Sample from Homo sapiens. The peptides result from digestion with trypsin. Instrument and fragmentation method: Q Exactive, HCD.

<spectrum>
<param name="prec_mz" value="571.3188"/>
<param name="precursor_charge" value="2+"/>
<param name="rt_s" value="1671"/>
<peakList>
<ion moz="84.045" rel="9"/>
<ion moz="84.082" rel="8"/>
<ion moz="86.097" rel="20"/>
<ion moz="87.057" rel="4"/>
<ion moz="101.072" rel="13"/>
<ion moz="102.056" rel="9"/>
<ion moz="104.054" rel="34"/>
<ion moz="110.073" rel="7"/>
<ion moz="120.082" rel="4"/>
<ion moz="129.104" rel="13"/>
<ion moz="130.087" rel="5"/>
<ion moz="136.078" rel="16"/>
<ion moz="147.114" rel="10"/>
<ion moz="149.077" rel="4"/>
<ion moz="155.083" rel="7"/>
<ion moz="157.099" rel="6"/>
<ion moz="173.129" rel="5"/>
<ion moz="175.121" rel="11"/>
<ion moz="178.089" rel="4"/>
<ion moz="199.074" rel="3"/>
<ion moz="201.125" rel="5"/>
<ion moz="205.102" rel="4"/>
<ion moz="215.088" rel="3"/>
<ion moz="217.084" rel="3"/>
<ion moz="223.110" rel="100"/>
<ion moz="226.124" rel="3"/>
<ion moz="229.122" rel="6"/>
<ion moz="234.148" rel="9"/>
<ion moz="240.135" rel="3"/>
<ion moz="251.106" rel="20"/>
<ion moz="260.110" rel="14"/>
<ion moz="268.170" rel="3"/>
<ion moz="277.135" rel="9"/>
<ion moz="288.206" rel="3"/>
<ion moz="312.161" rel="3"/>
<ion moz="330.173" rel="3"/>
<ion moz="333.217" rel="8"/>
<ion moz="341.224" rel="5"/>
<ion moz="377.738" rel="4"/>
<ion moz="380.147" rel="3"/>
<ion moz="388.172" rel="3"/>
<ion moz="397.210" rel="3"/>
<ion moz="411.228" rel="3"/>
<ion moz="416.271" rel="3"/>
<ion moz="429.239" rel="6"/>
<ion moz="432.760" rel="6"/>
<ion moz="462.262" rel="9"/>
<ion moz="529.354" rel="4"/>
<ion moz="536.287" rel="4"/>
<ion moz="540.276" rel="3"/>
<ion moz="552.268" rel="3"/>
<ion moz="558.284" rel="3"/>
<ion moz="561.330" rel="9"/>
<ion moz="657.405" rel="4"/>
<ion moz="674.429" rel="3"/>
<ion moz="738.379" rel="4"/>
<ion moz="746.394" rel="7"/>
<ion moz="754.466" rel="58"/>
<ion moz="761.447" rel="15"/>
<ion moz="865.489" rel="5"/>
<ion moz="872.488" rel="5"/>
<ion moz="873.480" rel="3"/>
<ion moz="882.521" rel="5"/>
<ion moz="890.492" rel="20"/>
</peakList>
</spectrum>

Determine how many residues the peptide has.
The peptide has 10 residues.

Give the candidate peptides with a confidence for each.
AGMQPQLQIR
Posterior probability: 0.99

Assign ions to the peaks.
- y1, 175.12
- y2, 288.21
- y3, 416.27
- y4, 529.35
- y5, 657.41
- y6, 754.47
- y6(2+), 377.74
- y7, 882.52
- b3, 260.11
- b4, 388.17
- y7-17, 865.49
- a2, 101.07
- imm(Q-17), 84.05
- imm(L/I), 86.10
- imm(M), 104.05

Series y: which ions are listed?
y1, y2, y3, y4, y5, y6 and y7.

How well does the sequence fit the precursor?
The calculated value is m/z 571.3110, and the resulting error is +13.7 ppm.

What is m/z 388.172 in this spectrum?
The peak at m/z 388.172 comes from b4, that is, the first 4 residues (AGMQ), charge 1+.